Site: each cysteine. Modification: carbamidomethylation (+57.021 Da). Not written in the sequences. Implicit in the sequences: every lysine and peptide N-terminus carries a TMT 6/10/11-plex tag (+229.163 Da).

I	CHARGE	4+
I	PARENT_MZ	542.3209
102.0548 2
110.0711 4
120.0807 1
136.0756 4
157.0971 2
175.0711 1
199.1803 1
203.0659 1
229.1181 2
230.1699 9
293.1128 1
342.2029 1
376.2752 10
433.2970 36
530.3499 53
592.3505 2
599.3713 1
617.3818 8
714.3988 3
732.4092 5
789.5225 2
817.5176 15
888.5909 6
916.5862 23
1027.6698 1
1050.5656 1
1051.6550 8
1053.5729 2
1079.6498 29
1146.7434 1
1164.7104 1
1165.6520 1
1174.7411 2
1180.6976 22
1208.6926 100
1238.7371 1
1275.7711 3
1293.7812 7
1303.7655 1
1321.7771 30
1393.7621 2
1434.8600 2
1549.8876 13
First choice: TKEVYELLDSPGK (99%)
Modifications: only the fixed ones
Molecular formula: C90[13C]12H167N18[15N]3O29
Theoretical neutral mass: 2165.2552 Da
Matched intensity: 94%
Protein: Bifunctional phosphoribosylaminoimidazole carboxylase/phosphoribosylaminoimidazole succinocarboxamide synthetase (PAICS, P22234)
Measured neutral mass: 2165.254 Da
Order taken from the database: T1-E3
Fragment ions: 102.05 (imm E), 136.08 (imm Y), 175.07 (int(DS-CO)), 203.07 (int(DS)), 229.12 (int(EV)), 230.17 (whole tag), 293.11 (int(YE)), 342.20 (int(LLD)), 376.28 (y1), 433.30 (y2), 530.35 (y3), 599.37 (y4-H2O), 617.38 (y4), 714.40 (y5-H2O), 732.41 (y5), 789.52 (a3), 817.52 (b3), 888.59 (a4), 916.59 (b4), 1051.66 (a5), 1079.65 (b5), 1180.70 (a6), 1208.69 (b6), 1293.78 (a7), 1303.77 (b7-H2O), 1321.78 (b7), 1434.86 (b8), 1549.89 (b9)

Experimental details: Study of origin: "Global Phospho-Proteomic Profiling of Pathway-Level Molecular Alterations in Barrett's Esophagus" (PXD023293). The sample derives from Homo sapiens. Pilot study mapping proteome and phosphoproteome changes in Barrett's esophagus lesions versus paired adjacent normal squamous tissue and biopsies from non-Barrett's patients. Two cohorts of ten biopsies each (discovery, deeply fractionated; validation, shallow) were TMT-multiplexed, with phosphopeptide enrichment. Sample details: material: esophageal biopsy; multiplexed: Barrett's esophagus, paired adjacent normal and non-Barrett's control biopsies. Peptides were generated by digestion with trypsin. The instrument used was Q Exactive HF-X. Fragments with a clear isotope pattern were recalculated as singly charged ions.